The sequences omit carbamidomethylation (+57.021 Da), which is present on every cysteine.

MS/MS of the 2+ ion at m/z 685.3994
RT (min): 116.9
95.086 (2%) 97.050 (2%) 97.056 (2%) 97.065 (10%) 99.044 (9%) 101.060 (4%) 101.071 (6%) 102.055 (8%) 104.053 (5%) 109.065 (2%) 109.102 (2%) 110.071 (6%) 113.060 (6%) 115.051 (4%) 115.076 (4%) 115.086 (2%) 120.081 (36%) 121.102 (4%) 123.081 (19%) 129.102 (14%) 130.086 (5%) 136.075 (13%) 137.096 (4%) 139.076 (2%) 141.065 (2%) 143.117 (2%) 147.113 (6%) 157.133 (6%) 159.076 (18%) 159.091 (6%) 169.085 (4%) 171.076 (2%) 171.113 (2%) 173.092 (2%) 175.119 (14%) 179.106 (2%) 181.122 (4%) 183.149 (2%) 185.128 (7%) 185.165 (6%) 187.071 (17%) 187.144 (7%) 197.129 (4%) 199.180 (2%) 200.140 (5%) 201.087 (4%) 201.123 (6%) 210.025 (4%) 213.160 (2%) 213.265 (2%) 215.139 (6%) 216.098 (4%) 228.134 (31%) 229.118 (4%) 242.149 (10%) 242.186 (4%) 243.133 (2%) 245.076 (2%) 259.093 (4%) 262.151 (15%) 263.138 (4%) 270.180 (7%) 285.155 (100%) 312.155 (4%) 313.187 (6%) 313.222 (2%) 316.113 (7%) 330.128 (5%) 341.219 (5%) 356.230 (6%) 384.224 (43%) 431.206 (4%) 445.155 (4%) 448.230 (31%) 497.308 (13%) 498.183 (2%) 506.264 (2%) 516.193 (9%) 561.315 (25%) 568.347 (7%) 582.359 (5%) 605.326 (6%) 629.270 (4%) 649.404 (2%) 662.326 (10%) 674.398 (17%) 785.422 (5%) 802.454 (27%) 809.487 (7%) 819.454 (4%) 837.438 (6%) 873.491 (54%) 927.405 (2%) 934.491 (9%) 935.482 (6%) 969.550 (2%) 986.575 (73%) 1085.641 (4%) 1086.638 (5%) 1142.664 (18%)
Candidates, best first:
  [Carbamyl]-ALGVLAQLIWSR (prob. 0.99)
PTMs: carbamylation on the N-terminus; Molecular formula: C63H104N18O16; Theoretical neutral mass: 1368.7878 Da; Error: -2.6 ppm; Matched intensity: 61%; From protein: Citrate synthase, mitochondrial (CS, O75390); Organism: Homo sapiens; Residues the ladder does not order: none
Marked peaks:
m/z 285.155: b3
m/z 986.575: y8
m/z 873.491: y7
m/z 384.224: b4
m/z 228.134: b2
m/z 448.230: y3
m/z 802.454: y6
m/z 561.315: y4
m/z 1142.664: y10
m/z 674.398: y5
m/z 262.151: y2
m/z 175.119: y1
m/z 497.308: b5
m/z 242.149: int QL
m/z 270.180: int LGV
m/z 568.347: b6
m/z 809.487: b8
m/z 185.128: int LA
m/z 159.091: immonium W
m/z 185.165: int VL-CO
m/z 356.230: a4
m/z 313.187: int LAQ
m/z 101.071: immonium Q
m/z 157.133: int LA-CO
m/z 785.422: y6-NH3
m/z 341.219: int GVLA
m/z 200.140: a2
m/z 1086.638: y9 iso1
m/z 115.051: b1
m/z 1085.641: y9
m/z 431.206: y3-NH3
m/z 171.113: int LG
m/z 143.117: int LG-CO
m/z 213.160: int VL
m/z 969.550: y8-NH3

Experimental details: In terms of species, the sample is from Homo sapiens. Sample details: material: lung tissue; clinical group: lung adenocarcinoma tumor; method: nanoLC-MS/MS, Q Exactive Plus, data-dependent, label-free. The proteins had been digested by trypsin. Fragmentation was done with HCD.